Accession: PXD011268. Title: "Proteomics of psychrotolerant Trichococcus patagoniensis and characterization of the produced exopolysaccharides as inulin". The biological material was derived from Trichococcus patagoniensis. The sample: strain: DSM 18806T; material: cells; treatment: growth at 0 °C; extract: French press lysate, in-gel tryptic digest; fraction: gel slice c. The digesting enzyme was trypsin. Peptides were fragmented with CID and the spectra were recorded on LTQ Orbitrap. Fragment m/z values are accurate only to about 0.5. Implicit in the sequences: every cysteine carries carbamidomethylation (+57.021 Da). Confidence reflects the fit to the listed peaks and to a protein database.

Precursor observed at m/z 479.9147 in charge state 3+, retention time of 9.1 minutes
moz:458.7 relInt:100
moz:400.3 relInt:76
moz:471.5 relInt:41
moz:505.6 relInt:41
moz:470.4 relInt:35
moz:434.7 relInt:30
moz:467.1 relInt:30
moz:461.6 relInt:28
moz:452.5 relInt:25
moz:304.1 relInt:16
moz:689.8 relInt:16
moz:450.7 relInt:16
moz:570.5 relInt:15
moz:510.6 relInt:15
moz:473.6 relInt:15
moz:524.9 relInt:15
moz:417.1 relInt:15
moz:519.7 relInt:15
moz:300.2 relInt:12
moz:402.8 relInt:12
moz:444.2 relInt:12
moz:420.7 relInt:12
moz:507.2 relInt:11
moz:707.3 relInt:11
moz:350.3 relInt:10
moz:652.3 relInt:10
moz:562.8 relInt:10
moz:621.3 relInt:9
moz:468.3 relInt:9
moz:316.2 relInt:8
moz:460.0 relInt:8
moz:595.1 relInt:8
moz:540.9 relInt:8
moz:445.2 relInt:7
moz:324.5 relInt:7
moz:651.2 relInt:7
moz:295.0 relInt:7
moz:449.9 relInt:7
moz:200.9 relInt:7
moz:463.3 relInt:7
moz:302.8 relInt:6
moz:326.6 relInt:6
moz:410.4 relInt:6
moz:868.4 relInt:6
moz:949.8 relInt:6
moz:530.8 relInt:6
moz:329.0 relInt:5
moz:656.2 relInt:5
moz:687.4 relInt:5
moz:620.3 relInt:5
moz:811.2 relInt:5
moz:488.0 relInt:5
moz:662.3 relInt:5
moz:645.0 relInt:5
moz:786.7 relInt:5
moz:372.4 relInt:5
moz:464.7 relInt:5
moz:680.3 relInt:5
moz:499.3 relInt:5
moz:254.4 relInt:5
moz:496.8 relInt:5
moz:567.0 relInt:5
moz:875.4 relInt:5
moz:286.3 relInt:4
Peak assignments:
mz,ion
400.3,y4+
499.3,y5+
570.5,y6+
350.3,y7++
786.7,y8+
505.6,b4+
652.3,b5+
434.7,b7++
470.4,b8++
461.6,b8-H2O++
Assignment: RGKYM(ox)SEAVPAGR - 0.99
Elemental formula: C60H100N20O19S
Calculated mass: 1436.7194 Da
Error: +2.0 ppm
Matched intensity: 30%
Bonds covered: 6 of 12
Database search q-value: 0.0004
Species: Trichococcus patagoniensis
Measured neutral mass: 1436.722 Da
Order not shown by the fragments: R1-Y4, P10-R13